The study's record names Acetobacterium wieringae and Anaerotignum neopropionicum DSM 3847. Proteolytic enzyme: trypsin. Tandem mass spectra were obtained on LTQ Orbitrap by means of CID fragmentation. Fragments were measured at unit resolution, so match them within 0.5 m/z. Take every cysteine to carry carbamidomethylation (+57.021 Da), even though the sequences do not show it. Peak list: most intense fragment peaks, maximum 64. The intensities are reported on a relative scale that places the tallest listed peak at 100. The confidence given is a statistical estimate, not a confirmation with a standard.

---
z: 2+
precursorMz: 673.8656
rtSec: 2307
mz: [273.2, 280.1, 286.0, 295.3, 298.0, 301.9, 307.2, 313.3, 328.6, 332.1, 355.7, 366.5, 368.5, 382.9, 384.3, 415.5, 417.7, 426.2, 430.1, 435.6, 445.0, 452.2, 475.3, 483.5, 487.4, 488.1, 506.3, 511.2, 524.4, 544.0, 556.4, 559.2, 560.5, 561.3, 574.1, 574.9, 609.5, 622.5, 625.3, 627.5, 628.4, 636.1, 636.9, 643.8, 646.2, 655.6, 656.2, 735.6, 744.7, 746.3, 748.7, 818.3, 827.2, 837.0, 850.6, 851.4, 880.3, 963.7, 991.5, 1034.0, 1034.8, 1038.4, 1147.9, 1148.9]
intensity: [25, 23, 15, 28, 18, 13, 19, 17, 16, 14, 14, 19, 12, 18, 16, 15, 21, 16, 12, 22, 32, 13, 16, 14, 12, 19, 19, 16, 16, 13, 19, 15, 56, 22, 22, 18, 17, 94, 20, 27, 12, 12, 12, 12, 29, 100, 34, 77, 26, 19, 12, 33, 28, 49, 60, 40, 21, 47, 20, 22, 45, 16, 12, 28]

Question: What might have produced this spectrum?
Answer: AQLALDIFHYR (99%)

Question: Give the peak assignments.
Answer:
622.5,y4
735.6,y5
850.6,y6
963.7,y7
1034.8,y8
295.3,b3-18
313.3,b3
475.3,y3
384.3,b4
368.5,y5(2+)
1147.9,y9

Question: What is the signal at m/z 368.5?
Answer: m/z 368.5 is assigned as y5(2+), that is, the last 5 residues (IFHYR), charge 2+.